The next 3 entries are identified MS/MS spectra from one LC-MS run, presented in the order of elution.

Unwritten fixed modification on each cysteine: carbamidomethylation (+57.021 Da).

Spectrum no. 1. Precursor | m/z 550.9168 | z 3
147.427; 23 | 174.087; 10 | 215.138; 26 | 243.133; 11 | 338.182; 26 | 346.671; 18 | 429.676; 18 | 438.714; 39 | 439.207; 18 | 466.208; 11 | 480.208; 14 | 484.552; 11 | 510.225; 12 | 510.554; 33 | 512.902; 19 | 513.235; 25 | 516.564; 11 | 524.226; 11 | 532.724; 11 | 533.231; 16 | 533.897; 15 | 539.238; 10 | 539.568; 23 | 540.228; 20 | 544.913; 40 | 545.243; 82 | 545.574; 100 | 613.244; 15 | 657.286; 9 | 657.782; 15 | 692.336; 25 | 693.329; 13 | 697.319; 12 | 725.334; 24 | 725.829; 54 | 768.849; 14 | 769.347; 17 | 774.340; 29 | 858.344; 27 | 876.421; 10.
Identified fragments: [(338.182, "y2"), (692.336, "y5"), (346.671, "y5 2+"), (876.421, "y7"), (438.714, "y7 2+"), (725.334, "y12 2+"), (768.849, "y13 2+"), (512.902, "y13 3+"), (480.208, "b9 2+"), (657.286, "b12 2+"), (174.087, "a2"), (544.913, "precursor-H2O 3+"), (545.243, "precursor-NH3 3+"), (513.235, "y13 3+ 13C"), (545.574, "precursor-NH3 3+ 13C"), (769.347, "y13 2+ 13C")]
ID: NSGQNHHPSPQEYR, probability 0.90

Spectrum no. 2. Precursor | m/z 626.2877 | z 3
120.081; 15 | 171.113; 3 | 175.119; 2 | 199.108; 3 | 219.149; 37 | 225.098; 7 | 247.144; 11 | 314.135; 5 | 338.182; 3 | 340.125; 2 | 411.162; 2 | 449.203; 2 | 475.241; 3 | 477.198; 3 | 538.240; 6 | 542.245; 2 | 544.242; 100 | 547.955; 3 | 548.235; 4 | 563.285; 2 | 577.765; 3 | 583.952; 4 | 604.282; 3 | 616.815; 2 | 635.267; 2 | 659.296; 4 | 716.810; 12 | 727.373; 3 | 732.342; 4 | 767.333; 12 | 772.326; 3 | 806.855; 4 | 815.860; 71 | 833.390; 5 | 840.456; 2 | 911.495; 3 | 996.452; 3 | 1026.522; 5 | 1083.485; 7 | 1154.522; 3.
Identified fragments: [(175.119, "y1"), (338.182, "y2"), (475.241, "y3"), (604.282, "y4"), (732.342, "y5"), (833.390, "y6"), (996.452, "y7"), (1083.485, "y8"), (542.245, "y8 2+"), (1154.522, "y9"), (577.765, "y9 2+"), (659.296, "y10 2+"), (716.810, "y11 2+"), (767.333, "y12 2+"), (815.860, "y13 2+"), (544.242, "y13 3+"), (247.144, "b2"), (806.855, "y13-H2O 2+"), (219.149, "a2"), (171.113, "internal-PT-CO"), (199.108, "internal-PT"), (314.135, "internal-PTD"), (477.198, "internal-PTDY"), (548.235, "internal-PTDYA"), (635.267, "internal-PTDYAS"), (120.081, "imm F")]
ID: FVPTDYASYTQEHYR, probability 0.99

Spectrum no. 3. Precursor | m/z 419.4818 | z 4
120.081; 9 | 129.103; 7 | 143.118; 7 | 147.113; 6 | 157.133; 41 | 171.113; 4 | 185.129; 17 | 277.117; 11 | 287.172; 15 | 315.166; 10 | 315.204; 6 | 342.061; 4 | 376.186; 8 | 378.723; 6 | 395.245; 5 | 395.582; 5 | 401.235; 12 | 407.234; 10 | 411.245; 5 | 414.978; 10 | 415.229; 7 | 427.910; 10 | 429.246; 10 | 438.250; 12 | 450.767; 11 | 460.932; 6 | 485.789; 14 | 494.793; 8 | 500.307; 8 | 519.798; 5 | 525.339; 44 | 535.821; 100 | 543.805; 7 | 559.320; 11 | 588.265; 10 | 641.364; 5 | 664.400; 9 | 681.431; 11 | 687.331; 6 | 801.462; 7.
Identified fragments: [(559.320, "y5"), (438.250, "y8 2+"), (494.793, "y9 2+"), (277.117, "b2"), (376.186, "b3"), (588.265, "b5"), (687.331, "b6"), (378.723, "y7-H2O 2+"), (429.246, "y8-H2O 2+"), (485.789, "y9-H2O 2+"), (641.364, "y12-H2O 2+"), (414.978, "precursor-H2O 4+"), (120.081, "imm F"), (415.229, "precursor-H2O 4+ 13C")]
ID: FEVPDVLTSKPSTVR, probability 0.90

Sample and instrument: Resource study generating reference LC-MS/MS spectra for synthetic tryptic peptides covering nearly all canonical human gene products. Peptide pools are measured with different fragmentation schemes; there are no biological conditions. Sample details: run type: standard. The method of fragmentation was HCD. The sample consists of synthetic peptides.